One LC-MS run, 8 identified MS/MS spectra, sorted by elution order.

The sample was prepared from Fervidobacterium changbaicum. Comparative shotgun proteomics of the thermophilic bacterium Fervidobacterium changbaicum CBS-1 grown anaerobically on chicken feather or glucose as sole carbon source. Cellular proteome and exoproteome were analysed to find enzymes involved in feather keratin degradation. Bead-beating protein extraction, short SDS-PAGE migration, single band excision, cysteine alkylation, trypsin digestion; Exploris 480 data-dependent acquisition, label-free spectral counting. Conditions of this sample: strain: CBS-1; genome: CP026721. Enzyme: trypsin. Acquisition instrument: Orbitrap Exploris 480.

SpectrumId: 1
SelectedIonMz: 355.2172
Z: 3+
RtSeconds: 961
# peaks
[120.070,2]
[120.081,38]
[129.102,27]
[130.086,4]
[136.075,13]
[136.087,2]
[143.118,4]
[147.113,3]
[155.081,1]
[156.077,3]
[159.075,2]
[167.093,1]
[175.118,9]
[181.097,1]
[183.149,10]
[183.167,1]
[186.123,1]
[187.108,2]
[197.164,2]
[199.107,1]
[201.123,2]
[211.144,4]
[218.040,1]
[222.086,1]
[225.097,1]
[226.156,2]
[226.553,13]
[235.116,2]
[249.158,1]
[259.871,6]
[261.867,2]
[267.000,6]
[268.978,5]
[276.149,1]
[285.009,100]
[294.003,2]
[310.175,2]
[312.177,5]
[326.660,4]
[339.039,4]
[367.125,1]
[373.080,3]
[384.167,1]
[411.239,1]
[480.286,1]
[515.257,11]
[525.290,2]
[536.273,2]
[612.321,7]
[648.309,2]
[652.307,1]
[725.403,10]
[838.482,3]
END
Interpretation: KPIISNVHR
Match probability: 0.90
Not ruled out: n/a
Assignments: 175.118: y1, 226.156: b2, 312.177: y2, 411.239: y3, 525.290: y4, 612.321: y5, 725.403: y6, 838.482: y7

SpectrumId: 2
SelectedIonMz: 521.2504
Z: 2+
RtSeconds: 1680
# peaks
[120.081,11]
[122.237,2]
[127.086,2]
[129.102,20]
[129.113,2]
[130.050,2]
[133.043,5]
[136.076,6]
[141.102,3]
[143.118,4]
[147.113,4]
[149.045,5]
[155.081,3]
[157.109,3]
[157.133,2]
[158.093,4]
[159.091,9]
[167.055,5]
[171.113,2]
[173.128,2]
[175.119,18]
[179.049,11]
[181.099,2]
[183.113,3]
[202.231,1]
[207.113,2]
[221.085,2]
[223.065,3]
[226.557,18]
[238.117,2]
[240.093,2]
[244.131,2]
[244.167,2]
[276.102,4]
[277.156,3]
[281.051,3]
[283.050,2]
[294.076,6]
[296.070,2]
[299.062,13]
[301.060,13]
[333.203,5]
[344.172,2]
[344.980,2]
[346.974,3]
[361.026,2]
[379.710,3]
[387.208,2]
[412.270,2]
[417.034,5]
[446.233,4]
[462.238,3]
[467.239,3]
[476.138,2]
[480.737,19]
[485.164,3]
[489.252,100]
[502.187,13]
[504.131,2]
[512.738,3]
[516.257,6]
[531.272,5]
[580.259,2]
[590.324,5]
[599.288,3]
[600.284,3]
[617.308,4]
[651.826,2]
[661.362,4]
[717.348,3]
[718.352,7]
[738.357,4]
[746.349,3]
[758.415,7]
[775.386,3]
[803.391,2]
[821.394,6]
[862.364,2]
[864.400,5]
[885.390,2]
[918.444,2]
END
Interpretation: RM[Oxidation]FETWR
Match probability: 0.90
Not ruled out: n/a
Assignments: 120.081: immonium F, 129.113: a1, 157.109: y1-H2O, 158.093: y1-NH3, 159.091: immonium W, 175.119: y1, 344.172: y2-NH3, 462.238: y3, 489.252: parent-CH4SO++, 512.738: parent-NH3++, 516.257: b4-CH4SO, 580.259: b4, 617.308: b5-CH4SO, 738.357: y5, 821.394: y6-CH4SO, 885.390: y6

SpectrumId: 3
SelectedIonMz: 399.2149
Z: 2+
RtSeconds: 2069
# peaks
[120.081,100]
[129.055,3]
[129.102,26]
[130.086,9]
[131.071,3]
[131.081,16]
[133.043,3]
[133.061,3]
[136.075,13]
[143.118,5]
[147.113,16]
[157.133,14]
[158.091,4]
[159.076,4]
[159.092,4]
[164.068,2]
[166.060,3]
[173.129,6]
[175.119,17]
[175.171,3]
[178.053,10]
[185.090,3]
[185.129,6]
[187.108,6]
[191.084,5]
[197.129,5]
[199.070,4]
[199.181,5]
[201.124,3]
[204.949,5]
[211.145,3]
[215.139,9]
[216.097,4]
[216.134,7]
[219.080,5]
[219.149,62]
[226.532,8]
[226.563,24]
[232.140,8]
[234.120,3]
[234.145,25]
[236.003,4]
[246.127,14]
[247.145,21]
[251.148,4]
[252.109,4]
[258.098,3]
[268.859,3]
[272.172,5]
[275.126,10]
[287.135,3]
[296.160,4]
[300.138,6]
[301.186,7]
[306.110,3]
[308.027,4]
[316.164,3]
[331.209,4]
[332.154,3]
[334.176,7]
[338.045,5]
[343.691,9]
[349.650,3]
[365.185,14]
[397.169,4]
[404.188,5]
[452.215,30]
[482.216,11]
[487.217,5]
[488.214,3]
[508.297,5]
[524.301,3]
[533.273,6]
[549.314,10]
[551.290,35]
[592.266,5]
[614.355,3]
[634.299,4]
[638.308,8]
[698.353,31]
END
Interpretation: VFVSMSK
Match probability: 0.99
Not ruled out: n/a
Assignments: 120.081: immonium F, 129.102: y1-H2O, 130.086: y1-NH3, 147.113: y1, 187.108: internal VS, 191.084: internal SM-CO, 216.134: y2-H2O, 219.080: internal SM, 219.149: a2, 234.145: y2, 247.145: b2, 306.110: internal SMS, 316.164: internal FVS-H2O, 334.176: internal FVS, 365.185: y3, 452.215: y4, 533.273: y5-H2O, 551.290: y5, 698.353: y6

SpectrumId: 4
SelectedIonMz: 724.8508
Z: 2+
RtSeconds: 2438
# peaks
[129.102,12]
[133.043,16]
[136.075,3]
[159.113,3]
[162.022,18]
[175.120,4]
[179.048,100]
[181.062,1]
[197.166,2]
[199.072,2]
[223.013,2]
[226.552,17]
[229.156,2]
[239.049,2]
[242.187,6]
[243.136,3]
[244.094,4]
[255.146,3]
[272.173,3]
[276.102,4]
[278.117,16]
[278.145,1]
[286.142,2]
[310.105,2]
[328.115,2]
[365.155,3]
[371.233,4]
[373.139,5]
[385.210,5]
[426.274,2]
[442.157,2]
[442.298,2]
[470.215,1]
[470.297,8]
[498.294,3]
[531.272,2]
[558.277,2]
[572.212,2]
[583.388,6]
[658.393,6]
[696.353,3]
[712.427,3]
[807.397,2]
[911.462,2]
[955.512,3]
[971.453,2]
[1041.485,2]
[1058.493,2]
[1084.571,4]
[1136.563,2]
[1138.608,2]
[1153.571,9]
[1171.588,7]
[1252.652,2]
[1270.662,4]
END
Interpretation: LKEVIENEESVC[Carbamidomethyl]
Match probability: 0.99
Not ruled out: n/a
Assignments: 133.043: immonium C(cam), 179.048: y1, 242.187: b2, 243.136: internal IE, 244.094: internal EN, 278.117: y2, 365.155: y3, 371.233: b3, 373.139: internal ENE, 470.297: b4, 583.388: b5, 712.427: b6, 955.512: b8, 1084.571: b9, 1153.571: b10-H2O, 1171.588: b10, 1252.652: b11-H2O, 1270.662: b11

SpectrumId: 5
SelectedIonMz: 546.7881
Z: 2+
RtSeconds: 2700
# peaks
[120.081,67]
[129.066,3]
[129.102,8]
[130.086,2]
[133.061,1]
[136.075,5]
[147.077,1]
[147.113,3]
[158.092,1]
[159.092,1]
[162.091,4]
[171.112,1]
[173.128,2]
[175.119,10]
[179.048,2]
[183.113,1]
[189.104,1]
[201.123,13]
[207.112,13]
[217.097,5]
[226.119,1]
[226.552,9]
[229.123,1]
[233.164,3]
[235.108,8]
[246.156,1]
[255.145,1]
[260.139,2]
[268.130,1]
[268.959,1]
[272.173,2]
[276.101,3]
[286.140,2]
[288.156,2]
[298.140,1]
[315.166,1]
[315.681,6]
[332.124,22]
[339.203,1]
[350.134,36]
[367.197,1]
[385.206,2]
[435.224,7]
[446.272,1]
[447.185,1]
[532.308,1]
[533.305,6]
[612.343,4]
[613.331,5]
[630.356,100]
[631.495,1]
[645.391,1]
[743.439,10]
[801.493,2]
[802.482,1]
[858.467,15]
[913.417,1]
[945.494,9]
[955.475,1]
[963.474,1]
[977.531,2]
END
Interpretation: FSDIPSTVAR
Match probability: 0.99
Not ruled out: n/a
Assignments: 120.081: immonium F, 158.092: y1-NH3, 171.112: internal VA, 173.128: internal TV-CO, 175.119: y1, 183.113: internal TV-H2O, 201.123: internal TV, 207.112: a2, 217.097: b2-H2O, 235.108: b2, 246.156: y2, 268.130: internal PST-H2O, 286.140: internal PST, 288.156: internal STV, 315.681: y6++, 332.124: b3-H2O, 350.134: b3, 385.206: internal PSTV, 446.272: y4, 533.305: y5, 612.343: y6-H2O, 613.331: y6-NH3, 630.356: y6, 743.439: y7, 858.467: y8, 945.494: y9

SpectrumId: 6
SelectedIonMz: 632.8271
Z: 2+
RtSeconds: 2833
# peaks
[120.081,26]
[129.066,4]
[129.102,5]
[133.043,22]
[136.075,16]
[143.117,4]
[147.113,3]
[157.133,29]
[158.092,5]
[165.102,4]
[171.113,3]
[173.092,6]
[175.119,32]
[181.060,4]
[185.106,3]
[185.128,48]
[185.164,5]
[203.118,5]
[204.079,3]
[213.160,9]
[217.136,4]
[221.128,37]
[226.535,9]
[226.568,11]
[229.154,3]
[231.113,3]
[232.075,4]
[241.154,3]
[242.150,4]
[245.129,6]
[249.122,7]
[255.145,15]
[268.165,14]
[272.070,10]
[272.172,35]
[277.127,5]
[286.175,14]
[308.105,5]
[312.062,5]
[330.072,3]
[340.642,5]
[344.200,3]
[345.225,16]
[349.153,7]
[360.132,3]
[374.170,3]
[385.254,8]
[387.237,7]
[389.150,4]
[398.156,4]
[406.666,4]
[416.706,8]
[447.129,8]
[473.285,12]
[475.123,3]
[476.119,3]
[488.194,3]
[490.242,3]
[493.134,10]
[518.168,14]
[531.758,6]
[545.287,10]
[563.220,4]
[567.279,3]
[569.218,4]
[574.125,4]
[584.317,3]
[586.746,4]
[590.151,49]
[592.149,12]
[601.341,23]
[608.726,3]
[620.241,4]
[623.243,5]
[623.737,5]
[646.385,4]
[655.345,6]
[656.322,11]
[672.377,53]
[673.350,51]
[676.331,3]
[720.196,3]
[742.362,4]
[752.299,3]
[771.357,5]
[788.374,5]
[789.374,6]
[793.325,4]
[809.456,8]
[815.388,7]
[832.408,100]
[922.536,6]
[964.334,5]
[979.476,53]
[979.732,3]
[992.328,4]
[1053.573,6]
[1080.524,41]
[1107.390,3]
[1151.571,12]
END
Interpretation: LATFC[Carbamidomethyl]AQQGLR
Match probability: 0.99
Not ruled out: n/a
Assignments: 120.081: immonium F, 133.043: immonium C(cam), 143.117: internal GL-CO, 157.133: a2, 158.092: y1-NH3, 171.113: internal GL, 173.092: internal AT, 175.119: y1, 185.128: b2, 204.079: internal C[Carbamidomethyl]A-CO, 221.128: internal TF-CO, 231.113: internal TF-H2O, 232.075: internal C[Carbamidomethyl]A, 249.122: internal TF, 268.165: b3-H2O, 286.175: b3, 308.105: internal FC[Carbamidomethyl], 345.225: y3, 360.132: internal C[Carbamidomethyl]AQ, 416.706: y7++, 473.285: y4, 488.194: internal C[Carbamidomethyl]AQQ, 490.242: y8++, 531.758: y9-H2O++, 567.279: y10-H2O++, 584.317: y5-NH3, 601.341: y5, 655.345: y6-NH3, 672.377: y6, 815.388: y7-NH3, 832.408: y7, 979.476: y8, 1080.524: y9, 1151.571: y10

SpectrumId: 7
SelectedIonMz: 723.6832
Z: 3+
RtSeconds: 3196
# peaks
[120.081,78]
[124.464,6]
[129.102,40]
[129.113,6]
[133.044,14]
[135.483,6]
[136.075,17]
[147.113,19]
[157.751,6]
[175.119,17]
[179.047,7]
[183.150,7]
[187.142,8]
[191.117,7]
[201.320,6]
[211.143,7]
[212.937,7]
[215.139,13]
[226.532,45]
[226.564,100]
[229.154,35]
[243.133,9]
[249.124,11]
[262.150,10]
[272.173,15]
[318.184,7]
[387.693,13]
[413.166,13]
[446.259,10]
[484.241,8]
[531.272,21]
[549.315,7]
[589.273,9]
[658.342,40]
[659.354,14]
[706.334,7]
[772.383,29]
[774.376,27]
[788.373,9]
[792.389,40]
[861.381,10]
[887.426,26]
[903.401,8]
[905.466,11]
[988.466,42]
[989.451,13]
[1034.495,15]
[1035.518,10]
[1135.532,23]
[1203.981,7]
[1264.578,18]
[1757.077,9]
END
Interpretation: FAKESGATIEFTDNPDEAVK
Match probability: 0.90
Not ruled out: n/a
Assignments: 120.081: immonium F, 129.102: y1-H2O, 147.113: y1, 187.142: internal TI-CO, 191.117: a2, 215.139: internal TI, 229.154: y2-NH3, 243.133: internal IE, 249.124: internal FT, 387.693: b8-H2O++, 413.166: internal PDEA, 446.259: y4, 658.342: y6, 772.383: y7, 774.376: b8-H2O, 792.389: b8, 887.426: y8, 903.401: y17-NH3++, 905.466: b9, 988.466: y9, 1034.495: b10, 1135.532: y10, 1264.578: y11

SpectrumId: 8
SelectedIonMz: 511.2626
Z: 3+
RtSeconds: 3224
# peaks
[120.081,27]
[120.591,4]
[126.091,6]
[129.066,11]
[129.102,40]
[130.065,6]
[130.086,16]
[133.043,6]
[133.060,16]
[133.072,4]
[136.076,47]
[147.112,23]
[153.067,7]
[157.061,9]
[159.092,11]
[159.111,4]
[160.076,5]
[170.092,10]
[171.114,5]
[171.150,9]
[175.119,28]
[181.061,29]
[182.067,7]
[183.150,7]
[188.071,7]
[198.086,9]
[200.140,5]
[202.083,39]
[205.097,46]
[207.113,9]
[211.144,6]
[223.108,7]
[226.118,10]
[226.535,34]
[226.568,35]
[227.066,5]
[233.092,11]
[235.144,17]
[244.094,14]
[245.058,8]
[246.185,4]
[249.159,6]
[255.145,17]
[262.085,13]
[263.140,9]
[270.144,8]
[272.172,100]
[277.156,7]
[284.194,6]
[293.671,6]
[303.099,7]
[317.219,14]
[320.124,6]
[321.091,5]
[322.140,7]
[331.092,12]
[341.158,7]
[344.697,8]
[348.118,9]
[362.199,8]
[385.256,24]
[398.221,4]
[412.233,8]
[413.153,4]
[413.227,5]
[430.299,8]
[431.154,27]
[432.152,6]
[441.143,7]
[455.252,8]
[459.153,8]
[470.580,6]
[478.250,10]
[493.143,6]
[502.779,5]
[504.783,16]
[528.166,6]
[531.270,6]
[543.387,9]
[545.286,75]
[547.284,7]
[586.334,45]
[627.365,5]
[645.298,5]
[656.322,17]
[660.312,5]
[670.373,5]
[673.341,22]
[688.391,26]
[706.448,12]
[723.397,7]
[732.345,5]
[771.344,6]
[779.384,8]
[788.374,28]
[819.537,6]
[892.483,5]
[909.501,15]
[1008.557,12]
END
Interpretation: NM[Oxidation]YVVSVHPGWVK
Match probability: 0.99
Not ruled out: n/a
Assignments: 129.102: y1-H2O, 130.086: y1-NH3, 136.076: immonium Y, 147.112: y1, 159.092: immonium W, 198.086: b2-CH4SO, 245.058: b2-NH3, 262.085: b2, 293.671: y5++, 362.199: y6++, 455.252: y8++, 504.783: y9++, 586.334: y5, 723.397: y6, 909.501: y8, 1008.557: y9